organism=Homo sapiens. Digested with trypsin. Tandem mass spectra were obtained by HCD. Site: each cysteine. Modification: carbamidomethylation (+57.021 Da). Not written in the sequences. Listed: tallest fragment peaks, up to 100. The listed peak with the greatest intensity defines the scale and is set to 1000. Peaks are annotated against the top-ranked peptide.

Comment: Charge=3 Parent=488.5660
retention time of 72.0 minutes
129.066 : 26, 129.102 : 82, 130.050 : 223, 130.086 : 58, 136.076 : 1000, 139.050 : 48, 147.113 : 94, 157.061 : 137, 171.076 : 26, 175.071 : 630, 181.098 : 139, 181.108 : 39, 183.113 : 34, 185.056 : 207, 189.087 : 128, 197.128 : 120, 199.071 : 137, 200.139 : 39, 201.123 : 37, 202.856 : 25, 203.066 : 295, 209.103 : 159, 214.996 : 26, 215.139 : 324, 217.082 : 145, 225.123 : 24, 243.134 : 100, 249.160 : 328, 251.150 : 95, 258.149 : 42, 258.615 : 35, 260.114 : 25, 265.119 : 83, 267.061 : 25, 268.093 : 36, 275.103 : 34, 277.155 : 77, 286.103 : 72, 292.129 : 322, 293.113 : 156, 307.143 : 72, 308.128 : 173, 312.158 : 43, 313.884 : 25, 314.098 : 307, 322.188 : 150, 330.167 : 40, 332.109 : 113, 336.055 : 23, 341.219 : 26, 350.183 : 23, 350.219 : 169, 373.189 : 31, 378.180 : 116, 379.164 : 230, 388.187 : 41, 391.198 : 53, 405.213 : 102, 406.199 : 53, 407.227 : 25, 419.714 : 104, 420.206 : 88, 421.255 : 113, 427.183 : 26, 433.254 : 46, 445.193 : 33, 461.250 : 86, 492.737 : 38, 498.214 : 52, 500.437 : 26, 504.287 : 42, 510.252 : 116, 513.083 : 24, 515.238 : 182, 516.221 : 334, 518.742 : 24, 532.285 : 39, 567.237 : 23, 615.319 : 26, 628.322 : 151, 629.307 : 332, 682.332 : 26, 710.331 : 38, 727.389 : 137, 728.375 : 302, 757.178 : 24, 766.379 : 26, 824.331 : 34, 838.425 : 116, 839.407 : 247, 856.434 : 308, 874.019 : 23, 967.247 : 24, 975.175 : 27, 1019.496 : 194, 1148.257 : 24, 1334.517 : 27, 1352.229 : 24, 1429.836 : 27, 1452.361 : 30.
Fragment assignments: y1-H2O at 129.10, y1-NH3 at 130.09, immonium Y at 136.08, y1 at 147.11, a2 at 175.07, internal HA-CO at 181.11, b2-H2O at 185.06, internal SE-CO at 189.09, internal SE-H2O at 199.07, b2 at 203.07, internal HA at 209.10, internal EL-CO at 215.14, internal SE at 217.08, internal EL-H2O at 225.12, internal EL at 243.13, internal LY-CO at 249.16, internal LH at 251.15, internal YQ(+0.98)-CO at 265.12, internal LY at 277.16, internal YQ(+0.98) at 293.11, y2 at 307.14, internal SEL-H2O at 312.16, b3-H2O at 314.10, internal LHA at 322.19, internal SEL at 330.17, b3 at 332.11, internal VLH at 350.22, y3 at 378.18, internal ELY-H2O at 388.19, internal ELY at 406.20, y7-NH3(2+) at 420.21, internal VLHA at 421.26, b4-H2O at 427.18, b4 at 445.19, y4-NH3 at 498.21, y8(2+) at 510.25, y4 at 515.24, y5 at 628.32, y6 at 727.39, y7-NH3 at 839.41, y7 at 856.43, y8 at 1019.50
Possible sequences:
  DSELYQ(+0.98)VLHACK - 0.99
Formula: C63H98N16O22S; Monoisotopic mass: 1462.6762 Da; Mass error: -0.0 ppm; Backbone bonds with an ion: 10 of 11; Residues whose order the peaks leave open: D1-S2